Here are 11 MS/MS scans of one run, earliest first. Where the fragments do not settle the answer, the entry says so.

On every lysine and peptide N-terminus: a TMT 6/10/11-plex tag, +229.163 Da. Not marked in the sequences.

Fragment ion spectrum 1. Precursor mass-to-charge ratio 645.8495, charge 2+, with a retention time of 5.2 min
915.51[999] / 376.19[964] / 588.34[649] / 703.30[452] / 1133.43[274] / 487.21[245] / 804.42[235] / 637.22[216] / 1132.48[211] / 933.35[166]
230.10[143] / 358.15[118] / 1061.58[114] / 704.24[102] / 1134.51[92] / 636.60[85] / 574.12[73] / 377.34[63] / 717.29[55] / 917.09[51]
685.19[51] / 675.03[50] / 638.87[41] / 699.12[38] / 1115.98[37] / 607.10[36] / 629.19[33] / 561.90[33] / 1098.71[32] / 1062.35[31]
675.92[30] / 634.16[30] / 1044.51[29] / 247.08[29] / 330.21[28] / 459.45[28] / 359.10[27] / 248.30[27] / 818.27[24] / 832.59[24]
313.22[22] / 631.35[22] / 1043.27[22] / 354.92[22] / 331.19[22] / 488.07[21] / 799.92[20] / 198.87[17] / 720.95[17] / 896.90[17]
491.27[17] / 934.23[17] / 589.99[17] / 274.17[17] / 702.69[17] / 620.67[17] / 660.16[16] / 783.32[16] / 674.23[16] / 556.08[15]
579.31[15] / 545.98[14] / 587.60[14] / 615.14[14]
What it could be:
* QESEPDK (0.95)
Molecular formula: C49[13C]8H93N11[15N]2O20
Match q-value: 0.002
Residues the ladder does not order: none
Matched peaks: a1 at 330.21 | b1 at 358.15 | y1 at 376.19 | y1 M+1 at 377.34 | b2 at 487.21 | b2 M+1 at 488.07 | y2 at 491.27 | b3 at 574.12 | y3 at 588.34 | parent-H2O 2+ at 636.60 | b4-H2O at 685.19 | b4 at 703.30 | b4 M+1 at 704.24 | y4 at 717.29 | y5 at 804.42 | b6 at 915.51 | y6 at 933.35 | y6 M+1 at 934.23

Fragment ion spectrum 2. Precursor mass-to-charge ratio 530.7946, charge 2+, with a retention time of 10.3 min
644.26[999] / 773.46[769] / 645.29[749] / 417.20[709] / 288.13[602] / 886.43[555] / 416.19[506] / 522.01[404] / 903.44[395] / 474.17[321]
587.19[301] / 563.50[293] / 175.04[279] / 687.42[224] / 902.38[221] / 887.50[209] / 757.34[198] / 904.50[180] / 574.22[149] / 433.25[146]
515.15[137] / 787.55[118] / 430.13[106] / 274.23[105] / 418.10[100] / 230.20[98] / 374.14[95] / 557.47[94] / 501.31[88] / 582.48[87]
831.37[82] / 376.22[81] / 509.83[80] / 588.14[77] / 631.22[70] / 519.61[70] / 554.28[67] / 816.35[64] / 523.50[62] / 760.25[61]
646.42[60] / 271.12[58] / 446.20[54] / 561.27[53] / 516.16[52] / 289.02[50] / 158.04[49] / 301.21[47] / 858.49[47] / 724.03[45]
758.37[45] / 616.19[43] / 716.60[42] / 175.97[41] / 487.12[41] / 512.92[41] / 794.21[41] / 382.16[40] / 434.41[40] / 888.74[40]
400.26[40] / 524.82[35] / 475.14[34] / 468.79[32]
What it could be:
* ADVELER (0.45)
* AEVDELR (0.25)
Another sequence also explains some of the peaks.
Matched peaks for the first candidate: y1-NH3 at 158.04 | y1 at 175.04 | b1 at 301.21 | b2 at 416.19 | y3 at 417.20 | y3 M+1 at 418.10 | b3 at 515.15 | b3 M+1 at 516.16 | parent-H2O 2+ at 522.01 | b4 at 644.26 | y5 at 645.29 | y5 M+1 at 646.42 | b5 at 757.34 | b5 M+1 at 758.37 | y6 at 760.25 | b6 at 886.43 | b6 M+1 at 887.50

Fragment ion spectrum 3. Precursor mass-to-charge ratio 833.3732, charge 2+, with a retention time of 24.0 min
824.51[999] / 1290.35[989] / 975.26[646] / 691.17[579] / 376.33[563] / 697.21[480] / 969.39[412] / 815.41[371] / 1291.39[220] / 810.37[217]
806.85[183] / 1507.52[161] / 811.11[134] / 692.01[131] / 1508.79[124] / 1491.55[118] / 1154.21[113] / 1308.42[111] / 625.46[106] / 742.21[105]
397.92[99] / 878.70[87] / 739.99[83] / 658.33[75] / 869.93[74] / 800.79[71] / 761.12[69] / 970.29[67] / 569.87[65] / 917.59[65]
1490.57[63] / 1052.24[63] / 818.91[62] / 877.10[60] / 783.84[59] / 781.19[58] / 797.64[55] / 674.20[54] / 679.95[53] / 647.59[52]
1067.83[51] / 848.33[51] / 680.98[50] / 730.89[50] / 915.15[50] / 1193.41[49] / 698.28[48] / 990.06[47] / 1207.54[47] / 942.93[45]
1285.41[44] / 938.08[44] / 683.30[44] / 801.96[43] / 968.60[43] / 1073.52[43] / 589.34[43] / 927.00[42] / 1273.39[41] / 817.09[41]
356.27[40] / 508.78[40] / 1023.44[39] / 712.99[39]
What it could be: unknown

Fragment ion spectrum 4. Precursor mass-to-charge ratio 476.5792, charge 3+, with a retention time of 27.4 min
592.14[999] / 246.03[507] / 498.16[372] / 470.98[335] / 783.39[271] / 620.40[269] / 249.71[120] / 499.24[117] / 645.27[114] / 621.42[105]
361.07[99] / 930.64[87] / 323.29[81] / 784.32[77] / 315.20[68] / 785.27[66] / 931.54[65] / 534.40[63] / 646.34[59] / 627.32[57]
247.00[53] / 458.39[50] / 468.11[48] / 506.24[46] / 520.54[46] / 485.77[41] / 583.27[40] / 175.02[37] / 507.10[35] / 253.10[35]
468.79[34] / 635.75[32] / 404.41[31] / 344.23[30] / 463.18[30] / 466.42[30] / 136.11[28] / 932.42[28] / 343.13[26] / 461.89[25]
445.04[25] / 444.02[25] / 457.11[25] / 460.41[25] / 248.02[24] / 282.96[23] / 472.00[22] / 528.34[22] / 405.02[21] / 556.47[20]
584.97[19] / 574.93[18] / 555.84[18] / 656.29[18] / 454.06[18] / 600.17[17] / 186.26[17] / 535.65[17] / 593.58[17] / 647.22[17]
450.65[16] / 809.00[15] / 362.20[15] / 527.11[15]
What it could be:
* LYNYFHDAR (0.98)
Molecular formula: C64[13C]4H95N16[15N]O17
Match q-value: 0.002
Residues the ladder does not order: L1-Y2
Matched peaks: imm(Y) at 136.11 | y1 at 175.02 | y2 at 246.03 | y4 2+ at 249.71 | a1 at 315.20 | y5 2+ at 323.29 | y3 at 361.07 | y3 M+1 at 362.20 | y7 2+ at 461.89 | y4 at 498.16 | y4 M+1 at 499.24 | b2 at 506.24 | b7 2+ at 592.14 | b3 at 620.40 | b3 M+1 at 621.42 | y5 at 645.27 | y5 M+1 at 646.34 | b4 at 783.39 | b4 M+1 at 784.32 | b5 at 930.64 | b5 M+1 at 931.54

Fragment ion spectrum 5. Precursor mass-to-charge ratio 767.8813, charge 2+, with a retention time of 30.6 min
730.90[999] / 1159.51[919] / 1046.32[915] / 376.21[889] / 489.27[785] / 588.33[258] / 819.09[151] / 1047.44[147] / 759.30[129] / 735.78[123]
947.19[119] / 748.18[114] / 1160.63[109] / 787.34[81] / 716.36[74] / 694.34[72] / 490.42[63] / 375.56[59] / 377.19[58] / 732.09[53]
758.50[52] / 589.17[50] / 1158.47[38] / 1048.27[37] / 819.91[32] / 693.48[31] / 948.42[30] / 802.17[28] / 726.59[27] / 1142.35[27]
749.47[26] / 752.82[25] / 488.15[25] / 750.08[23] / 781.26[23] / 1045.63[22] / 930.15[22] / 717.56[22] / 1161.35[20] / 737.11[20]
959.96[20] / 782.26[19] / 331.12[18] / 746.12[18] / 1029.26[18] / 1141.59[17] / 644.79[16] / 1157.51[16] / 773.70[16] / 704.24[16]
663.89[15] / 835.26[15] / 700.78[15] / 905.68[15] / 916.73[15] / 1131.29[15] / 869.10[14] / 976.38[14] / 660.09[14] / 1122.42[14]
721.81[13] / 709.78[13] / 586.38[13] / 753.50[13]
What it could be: unassigned

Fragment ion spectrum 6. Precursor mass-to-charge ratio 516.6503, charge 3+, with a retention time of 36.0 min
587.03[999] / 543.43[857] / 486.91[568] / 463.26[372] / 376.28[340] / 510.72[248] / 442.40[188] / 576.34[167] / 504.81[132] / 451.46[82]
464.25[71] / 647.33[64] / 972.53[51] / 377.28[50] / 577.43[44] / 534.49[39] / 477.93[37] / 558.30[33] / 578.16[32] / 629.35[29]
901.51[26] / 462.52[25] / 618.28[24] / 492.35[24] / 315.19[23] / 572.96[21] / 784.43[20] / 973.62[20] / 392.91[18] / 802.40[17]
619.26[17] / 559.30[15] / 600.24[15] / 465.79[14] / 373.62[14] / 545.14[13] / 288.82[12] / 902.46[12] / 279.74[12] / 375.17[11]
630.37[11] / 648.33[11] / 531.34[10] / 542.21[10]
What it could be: no confident match

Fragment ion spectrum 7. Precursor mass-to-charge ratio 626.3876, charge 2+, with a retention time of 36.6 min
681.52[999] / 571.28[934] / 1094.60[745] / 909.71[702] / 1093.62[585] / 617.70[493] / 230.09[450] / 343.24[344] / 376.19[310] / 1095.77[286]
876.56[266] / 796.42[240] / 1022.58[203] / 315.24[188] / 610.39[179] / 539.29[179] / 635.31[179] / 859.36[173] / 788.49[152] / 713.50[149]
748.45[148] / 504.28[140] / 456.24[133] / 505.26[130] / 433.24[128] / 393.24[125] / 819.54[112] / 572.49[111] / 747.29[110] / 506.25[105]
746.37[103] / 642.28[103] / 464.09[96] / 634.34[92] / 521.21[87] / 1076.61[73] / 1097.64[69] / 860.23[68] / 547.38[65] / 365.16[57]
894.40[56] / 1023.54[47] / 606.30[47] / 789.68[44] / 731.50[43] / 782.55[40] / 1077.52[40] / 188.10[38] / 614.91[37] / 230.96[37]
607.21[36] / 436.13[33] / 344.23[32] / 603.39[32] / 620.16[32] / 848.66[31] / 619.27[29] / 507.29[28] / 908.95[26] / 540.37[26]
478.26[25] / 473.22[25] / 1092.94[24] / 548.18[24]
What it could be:
* LLDAAYK (0.90)
Molecular formula: C53[13C]8H100N10[15N]2O15
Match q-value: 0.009
Residues the ladder does not order: none
Matched peaks: a1 at 315.24 | b1 at 343.24 | y1 at 376.19 | b2 at 456.24 | y2-H2O at 521.21 | y2 at 539.29 | y2 M+1 at 540.37 | b3 at 571.28 | y3 at 610.39 | parent-H2O 2+ at 617.70 | b4 at 642.28 | y4 at 681.52 | b5 at 713.50 | y5 at 796.42 | b6 at 876.56 | y6 at 909.71

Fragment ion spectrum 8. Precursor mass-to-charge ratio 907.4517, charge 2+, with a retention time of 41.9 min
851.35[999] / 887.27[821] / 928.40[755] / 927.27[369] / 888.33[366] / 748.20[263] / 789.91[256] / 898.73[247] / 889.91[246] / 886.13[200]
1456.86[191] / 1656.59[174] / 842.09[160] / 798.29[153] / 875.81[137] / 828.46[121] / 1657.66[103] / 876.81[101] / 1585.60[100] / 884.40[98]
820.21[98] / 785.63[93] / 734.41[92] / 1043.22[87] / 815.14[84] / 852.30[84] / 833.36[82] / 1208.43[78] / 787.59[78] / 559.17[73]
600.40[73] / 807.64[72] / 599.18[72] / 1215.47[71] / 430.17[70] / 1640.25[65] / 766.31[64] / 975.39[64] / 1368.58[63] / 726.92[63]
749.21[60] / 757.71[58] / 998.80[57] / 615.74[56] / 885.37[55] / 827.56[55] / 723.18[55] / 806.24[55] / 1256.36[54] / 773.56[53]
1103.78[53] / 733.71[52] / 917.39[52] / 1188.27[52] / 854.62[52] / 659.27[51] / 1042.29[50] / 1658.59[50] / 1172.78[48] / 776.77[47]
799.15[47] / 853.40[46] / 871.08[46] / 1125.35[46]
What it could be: none found

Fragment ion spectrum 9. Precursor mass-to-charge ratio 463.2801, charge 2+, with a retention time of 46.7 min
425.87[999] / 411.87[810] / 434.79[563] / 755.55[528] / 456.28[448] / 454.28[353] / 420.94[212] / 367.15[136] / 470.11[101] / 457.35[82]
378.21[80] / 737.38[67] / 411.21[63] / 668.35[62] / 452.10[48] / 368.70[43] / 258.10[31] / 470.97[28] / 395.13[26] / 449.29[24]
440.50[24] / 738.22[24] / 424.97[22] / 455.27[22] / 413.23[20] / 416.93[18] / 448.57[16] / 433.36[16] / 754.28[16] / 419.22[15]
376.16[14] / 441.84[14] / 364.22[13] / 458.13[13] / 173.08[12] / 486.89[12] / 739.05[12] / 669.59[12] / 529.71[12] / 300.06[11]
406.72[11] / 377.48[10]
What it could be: no reliable match

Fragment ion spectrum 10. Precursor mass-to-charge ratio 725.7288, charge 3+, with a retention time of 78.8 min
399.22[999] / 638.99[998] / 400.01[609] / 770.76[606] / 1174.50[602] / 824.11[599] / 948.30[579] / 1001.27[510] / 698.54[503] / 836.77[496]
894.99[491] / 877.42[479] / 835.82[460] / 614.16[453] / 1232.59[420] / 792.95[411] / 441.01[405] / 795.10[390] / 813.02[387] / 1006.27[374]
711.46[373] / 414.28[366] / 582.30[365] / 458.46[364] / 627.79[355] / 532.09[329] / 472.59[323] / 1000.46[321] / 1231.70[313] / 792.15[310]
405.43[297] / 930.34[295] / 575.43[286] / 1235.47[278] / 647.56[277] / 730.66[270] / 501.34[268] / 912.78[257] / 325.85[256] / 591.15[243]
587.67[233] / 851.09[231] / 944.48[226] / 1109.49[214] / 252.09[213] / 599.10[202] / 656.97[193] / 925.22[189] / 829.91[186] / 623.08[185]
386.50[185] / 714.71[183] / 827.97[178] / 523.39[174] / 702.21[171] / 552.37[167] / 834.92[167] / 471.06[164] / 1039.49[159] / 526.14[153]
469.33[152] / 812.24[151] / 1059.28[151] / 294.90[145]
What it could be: none found

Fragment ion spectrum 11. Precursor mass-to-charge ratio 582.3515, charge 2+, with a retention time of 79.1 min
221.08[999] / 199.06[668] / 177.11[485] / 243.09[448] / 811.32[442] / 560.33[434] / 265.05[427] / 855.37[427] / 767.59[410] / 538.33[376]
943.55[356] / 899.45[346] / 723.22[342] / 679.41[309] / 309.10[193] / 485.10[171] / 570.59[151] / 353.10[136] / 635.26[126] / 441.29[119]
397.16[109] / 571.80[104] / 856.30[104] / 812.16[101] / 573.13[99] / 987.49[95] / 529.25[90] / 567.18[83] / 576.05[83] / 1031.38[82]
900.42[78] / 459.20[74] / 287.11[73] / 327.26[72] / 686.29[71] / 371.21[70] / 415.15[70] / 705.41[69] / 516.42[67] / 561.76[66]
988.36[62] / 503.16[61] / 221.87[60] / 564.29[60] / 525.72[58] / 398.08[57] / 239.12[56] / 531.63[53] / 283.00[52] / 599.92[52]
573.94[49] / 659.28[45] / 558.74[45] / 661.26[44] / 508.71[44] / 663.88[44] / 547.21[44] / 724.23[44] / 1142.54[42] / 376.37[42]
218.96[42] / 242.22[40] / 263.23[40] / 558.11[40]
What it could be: not identified

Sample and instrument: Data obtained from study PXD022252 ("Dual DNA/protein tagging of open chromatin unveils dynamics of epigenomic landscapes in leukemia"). This sample is of Homo sapiens origin. Sample conditions: material: nuclear lysate; extract: streptavidin enrichment of biotin-tagged chromatin proteins. Protease: trypsin. Which instrument and fragmentation? LTQ Orbitrap and CID. Fragment masses are of low resolution, good to about 0.5 m/z.